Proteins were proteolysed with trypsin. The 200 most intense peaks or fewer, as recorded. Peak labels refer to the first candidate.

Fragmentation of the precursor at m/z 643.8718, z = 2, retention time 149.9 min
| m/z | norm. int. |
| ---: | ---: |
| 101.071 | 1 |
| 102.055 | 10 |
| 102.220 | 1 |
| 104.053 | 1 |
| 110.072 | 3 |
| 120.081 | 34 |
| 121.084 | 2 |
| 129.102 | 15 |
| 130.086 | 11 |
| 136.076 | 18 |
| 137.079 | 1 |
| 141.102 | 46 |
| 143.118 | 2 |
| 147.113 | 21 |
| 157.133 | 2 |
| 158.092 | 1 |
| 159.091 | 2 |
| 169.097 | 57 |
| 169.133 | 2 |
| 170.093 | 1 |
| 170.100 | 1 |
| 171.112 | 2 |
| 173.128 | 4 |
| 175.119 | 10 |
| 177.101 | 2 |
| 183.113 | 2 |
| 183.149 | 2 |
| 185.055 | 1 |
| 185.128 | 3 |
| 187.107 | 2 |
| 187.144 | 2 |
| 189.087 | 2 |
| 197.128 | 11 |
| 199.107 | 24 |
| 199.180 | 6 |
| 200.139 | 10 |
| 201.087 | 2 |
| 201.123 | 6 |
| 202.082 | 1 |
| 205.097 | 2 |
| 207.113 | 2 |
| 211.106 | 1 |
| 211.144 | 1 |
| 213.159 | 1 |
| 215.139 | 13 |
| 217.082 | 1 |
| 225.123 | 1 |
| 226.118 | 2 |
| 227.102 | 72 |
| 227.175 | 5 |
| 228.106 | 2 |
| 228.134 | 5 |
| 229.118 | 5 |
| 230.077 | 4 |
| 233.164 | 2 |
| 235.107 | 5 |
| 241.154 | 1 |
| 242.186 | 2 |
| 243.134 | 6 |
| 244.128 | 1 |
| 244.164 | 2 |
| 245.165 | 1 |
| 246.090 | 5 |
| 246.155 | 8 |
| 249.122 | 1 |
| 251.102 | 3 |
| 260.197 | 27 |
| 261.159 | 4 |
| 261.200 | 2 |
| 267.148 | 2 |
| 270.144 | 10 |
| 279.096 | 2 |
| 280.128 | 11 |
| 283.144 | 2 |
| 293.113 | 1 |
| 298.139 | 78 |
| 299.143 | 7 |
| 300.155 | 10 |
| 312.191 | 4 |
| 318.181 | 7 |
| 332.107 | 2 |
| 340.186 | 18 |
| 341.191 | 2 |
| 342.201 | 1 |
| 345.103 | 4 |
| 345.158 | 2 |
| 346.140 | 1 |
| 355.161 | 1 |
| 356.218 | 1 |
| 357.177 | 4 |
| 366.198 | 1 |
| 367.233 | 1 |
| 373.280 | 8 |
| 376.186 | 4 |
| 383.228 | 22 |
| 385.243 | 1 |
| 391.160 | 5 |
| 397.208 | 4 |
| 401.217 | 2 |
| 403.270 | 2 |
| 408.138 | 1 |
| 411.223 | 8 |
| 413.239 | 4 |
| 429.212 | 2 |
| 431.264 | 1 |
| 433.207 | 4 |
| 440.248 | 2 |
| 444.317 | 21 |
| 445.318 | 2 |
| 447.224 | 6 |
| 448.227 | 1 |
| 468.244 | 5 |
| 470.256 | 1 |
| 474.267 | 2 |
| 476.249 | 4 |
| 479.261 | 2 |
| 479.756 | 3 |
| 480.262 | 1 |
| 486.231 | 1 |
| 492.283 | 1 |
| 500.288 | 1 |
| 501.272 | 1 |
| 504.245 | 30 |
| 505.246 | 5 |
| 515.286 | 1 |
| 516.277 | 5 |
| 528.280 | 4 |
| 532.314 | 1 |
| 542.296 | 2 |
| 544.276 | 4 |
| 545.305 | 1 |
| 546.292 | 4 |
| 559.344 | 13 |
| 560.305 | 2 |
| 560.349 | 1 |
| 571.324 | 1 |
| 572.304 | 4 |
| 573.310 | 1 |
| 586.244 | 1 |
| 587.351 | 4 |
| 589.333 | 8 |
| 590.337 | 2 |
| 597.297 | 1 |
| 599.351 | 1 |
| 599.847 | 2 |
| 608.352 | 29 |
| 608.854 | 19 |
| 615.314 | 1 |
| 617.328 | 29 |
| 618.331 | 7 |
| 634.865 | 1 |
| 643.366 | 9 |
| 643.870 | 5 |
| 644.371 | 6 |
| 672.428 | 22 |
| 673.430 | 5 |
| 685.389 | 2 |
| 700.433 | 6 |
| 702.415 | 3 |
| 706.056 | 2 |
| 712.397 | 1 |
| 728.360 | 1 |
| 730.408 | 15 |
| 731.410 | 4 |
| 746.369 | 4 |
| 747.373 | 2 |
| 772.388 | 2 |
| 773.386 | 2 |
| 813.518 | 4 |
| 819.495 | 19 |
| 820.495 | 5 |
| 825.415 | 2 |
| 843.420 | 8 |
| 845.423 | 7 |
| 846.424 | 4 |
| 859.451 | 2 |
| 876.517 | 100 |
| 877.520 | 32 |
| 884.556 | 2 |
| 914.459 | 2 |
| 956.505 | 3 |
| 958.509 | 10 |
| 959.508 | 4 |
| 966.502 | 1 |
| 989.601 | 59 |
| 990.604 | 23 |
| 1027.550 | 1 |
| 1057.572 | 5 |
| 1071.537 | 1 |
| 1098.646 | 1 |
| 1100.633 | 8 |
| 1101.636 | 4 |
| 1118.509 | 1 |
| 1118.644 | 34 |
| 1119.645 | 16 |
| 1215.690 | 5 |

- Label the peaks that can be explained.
  102.055 [imm. E]; 120.081 [imm. F]; 121.084 [imm. F isotope]; 129.102 [y1-H2O]; 130.086 [y1-NH3]; 141.102 [a2]; 143.118 [int IG-CO]; 147.113 [y1]; 157.133 [int AI-CO]; 169.097 [b2]; 170.100 [b2 isotope]; 171.112 [int IG]; 177.101 [int GF-CO]; 185.128 [int AI]; 199.107 [int PE-CO]; 199.180 [int IL-CO]; 201.123 [int ID-CO]; 205.097 [int GF]; 215.139 [int EI-CO]; 225.123 [int EI-H2O]; 227.102 [int PE]; 227.175 [int IL]; 228.106 [int PE isotope]; 229.118 [int ID]; 233.164 [int FI-CO]; 242.186 [y2-H2O]; 243.134 [int EI]; 260.197 [y2]; 261.159 [int FI]; 261.200 [y2 isotope]; 270.144 [a3]; 280.128 [b3-H2O]; 298.139 [b3]; 299.143 [b3 isotope]; 300.155 [int EIG]; 318.181 [int IGF]; 340.186 [int PEI]; 341.191 [int PEI isotope]; 373.280 [y3]; 376.186 [int FID]; 383.228 [a4]; 397.208 [int PEIG]; 411.223 [b4]; 413.239 [int IDAI]; 431.264 [int IGFI]; 433.207 [int GFID]; 440.248 [a5]; 444.317 [y4]; 445.318 [y4 isotope]; 447.224 [int EIGF]; 448.227 [int EIGF isotope]; 468.244 [b5]; 544.276 [int PEIGF]; 559.344 [y5]; 560.349 [y5 isotope]; 597.297 [b6-H2O]; 599.351 [y11-H2O²⁺]; 599.847 [y11-H2O²⁺ isotope]; 608.352 [y11²⁺]; 608.854 [y11²⁺ isotope]; 615.314 [b6]; 634.865 [prec-H2O²⁺]; 643.870 [prec²⁺]; 644.371 [prec²⁺ isotope]; 672.428 [y6]; 673.430 [y6 isotope]; 819.495 [y7]; 820.495 [y7 isotope]; 825.415 [b8-H2O]; 843.420 [b8]; 876.517 [y8]; 877.520 [y8 isotope]; 914.459 [b9]; 989.601 [y9]; 990.604 [y9 isotope]; 1027.550 [b10]; 1100.633 [y10-H2O]; 1101.636 [y10-H2O isotope]; 1118.644 [y10]; 1119.645 [y10 isotope]; 1215.690 [y11]

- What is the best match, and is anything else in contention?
  1. APEIGFIDAILK (prob. 0.99)
Probable second peptide in the scan: NMVTGASTADVAIILIDAR, 3+, precursor 644.35. Ions: 175.119 [y1]; 246.090 [b2]; 246.155 [y2]; 345.158 [b3]; 474.267 [y4]; 587.351 [y5]; 700.433 [y6]; 813.518 [y7]; 884.556 [y8]; 1098.646 [y10]; 1118.509 [b12]